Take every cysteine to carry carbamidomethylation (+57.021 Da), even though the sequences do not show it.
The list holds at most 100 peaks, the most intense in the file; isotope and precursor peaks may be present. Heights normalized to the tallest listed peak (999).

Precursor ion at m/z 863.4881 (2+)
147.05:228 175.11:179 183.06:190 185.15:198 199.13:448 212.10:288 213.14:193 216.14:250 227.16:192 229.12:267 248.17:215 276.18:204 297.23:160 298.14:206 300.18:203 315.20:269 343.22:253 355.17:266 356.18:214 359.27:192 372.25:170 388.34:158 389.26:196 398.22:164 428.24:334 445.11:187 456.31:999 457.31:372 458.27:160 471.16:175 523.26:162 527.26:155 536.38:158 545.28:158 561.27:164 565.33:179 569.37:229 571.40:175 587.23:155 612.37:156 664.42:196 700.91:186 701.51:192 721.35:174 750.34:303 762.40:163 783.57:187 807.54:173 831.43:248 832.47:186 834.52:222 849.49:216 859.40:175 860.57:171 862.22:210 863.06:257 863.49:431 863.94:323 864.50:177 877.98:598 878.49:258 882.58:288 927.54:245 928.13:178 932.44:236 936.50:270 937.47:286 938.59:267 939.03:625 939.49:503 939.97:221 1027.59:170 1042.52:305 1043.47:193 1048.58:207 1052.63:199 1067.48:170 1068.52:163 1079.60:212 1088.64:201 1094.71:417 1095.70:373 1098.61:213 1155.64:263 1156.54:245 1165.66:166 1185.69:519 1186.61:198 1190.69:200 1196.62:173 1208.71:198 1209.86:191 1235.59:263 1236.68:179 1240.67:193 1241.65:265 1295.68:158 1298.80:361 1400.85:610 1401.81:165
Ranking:
- VNTIISPEEILEIQK [90%]
Modified residues: none; Calculated mass: 1724.9560 Da; Backbone bonds with an ion: 6 of 14; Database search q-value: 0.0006; Precursor neutral mass: 1724.962 Da
Fragment ions: 1185.69 y10 | 1298.80 y11 | 428.24 b4 | 315.20 b3 | 147.05 y1 | 1098.61 y9 | 1079.60 b10-17 | 298.14 b3-17 | 1186.61 y10 M+1 | 523.26 b5-18 | 297.23 b3-18 | 388.34 y3 | 612.37 y5-18

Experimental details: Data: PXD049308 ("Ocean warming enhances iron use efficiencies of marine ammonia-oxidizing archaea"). The sample material stems from Nitrosopumilus maritimus SCM1. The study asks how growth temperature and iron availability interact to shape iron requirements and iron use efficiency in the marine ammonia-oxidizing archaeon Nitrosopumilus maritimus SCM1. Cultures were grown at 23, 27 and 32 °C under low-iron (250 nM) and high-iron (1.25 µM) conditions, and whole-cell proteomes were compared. Sample details: strain: SCM1; material: whole cells; medium: trace metal clean medium with 1 mM ammonia. The protease here was trypsin. MS instrument: Orbitrap Fusion. Low-resolution MS/MS; allow 0.5 m/z on fragment masses.